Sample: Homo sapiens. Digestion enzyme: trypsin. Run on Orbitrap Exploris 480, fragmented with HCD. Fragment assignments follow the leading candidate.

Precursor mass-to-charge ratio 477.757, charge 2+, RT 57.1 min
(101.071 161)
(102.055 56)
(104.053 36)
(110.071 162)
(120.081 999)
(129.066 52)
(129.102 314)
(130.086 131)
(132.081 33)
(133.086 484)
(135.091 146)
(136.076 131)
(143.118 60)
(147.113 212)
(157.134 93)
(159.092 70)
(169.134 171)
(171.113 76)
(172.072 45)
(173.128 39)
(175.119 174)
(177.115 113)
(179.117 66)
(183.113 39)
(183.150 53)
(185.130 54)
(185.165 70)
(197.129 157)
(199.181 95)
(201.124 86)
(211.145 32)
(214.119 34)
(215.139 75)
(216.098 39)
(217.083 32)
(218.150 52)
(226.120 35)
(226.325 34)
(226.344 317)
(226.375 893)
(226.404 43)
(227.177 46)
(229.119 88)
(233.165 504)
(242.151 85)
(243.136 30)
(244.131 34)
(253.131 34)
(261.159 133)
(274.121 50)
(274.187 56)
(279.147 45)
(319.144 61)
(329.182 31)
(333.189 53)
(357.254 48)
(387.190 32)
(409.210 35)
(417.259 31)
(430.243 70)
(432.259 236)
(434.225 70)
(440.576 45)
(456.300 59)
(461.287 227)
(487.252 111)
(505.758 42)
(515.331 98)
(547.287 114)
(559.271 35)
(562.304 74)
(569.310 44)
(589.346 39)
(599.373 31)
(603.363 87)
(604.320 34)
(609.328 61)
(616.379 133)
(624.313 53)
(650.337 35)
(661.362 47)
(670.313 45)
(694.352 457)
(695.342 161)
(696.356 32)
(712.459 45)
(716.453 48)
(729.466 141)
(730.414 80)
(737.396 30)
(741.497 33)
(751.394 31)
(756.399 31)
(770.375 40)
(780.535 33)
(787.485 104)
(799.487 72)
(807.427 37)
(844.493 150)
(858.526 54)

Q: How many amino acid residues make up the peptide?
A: 8 residues in total.

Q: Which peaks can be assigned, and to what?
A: 175.119 = y1 +R; 333.189 = y3 +GT; 432.259 = y4 +V; 547.287 = y5 +D; 694.352 = y6 +F; 807.427 = y7 +I; 261.159 = b2 +FI; 604.320 = b5-H2O; 233.165 = a2; 120.081 = imm F

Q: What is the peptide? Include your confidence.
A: {"FIFDVGTR": 0.99}

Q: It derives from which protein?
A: Cyclin-K (CCNK, O75909), residues 56 to 63.

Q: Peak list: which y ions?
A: y1, y3, y4, y5, y6 and y7.

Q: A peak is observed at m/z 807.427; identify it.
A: What appears at m/z 807.427 is y7, namely the last 7 residues (IFDVGTR), charge 1+.